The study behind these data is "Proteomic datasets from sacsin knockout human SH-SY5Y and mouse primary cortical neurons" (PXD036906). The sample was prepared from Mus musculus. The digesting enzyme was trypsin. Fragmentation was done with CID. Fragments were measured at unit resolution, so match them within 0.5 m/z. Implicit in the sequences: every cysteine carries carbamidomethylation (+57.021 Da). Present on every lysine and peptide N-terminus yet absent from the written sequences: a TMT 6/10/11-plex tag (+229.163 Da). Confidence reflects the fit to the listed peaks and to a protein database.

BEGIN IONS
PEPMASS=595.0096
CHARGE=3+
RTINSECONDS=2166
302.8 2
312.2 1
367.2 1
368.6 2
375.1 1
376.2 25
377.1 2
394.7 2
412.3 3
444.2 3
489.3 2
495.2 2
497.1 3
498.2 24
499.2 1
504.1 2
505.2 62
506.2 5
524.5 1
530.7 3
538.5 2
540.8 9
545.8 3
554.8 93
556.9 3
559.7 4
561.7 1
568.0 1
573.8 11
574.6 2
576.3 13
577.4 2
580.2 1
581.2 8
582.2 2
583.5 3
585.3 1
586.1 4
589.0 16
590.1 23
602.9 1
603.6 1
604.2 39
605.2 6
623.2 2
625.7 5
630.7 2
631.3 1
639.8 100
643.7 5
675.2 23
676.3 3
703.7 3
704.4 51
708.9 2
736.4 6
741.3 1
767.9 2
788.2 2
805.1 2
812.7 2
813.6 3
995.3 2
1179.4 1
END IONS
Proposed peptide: HQQLSGDLAVEK
Confidence in the match: very strong, 99%
Calculated monoisotopic mass: 1782.0041 Da
Share of listed intensity explained: 79%
Bonds covered: 8 of 11
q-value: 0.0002
Observed mass: 1782.007 Da
Order not shown by the fragments: Q2-L4, G6-D7
Fragment matches: y1+ (376.2); y1+ M+1 (377.1); b5++ (412.3); b7++ (498.2); y2+ (505.2); y2+ M+1 (506.2); b8-H2O++ (545.8); b8++ (554.8); y9++ or b9-H2O++ (581.2); parent-H2O+++ (589.0); b9++ (590.1); y3+ (604.2); b10++ (639.8); y4+ (675.2); y4+ M+1 (676.3); b11++ (704.4); y11++ (708.9); b4+ (736.4)